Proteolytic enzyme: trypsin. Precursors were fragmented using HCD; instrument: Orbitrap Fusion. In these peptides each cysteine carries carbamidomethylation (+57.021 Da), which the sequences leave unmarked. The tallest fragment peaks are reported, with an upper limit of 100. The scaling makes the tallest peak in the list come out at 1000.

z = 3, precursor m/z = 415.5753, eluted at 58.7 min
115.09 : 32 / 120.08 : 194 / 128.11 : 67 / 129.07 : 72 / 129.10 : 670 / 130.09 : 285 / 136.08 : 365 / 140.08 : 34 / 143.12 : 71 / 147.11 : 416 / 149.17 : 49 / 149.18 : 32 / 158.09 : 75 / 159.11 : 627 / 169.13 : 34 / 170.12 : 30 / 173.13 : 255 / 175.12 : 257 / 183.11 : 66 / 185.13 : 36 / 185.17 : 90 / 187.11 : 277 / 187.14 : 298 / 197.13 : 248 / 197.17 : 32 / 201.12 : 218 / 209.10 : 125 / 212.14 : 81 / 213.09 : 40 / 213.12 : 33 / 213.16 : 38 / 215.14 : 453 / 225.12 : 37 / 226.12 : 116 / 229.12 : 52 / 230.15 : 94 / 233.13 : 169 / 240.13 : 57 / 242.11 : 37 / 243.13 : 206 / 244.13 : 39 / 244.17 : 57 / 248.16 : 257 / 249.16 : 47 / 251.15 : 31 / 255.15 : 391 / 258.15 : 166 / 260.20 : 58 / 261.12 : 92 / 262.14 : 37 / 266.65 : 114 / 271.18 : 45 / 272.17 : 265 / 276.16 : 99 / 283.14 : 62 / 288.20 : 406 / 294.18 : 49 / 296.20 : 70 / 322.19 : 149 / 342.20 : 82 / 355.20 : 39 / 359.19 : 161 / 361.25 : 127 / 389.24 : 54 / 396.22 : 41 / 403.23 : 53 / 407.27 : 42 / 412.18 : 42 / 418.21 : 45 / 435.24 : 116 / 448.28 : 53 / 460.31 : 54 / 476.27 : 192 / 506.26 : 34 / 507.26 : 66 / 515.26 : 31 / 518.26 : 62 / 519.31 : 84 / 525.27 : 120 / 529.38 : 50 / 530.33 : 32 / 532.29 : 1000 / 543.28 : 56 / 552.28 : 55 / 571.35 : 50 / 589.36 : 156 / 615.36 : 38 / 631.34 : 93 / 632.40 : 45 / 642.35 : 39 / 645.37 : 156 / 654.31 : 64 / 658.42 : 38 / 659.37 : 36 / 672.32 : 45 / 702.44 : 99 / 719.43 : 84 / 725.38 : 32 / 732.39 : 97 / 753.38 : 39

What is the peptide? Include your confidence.
1) IEGDKLEVLTK: very strong, 99%

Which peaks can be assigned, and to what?
129.10 -> y1-H2O+, 215.14 -> a2+, 147.11 -> y1+, 130.09 -> y1-NH3+, 248.16 -> y2+, 243.13 -> b2+, 589.36 -> y5+, 361.25 -> y3+, 525.27 -> b5-H2O+, 702.44 -> y6+, 230.15 -> y2-H2O+, 543.28 -> b5+, 460.31 -> y4+, 571.35 -> y5-H2O+, 225.12 -> b2-H2O+

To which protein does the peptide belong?
UDP-N-acetylglucosamine 1-carboxyvinyltransferase (murA, Q8RIQ1), residues 278 to 288.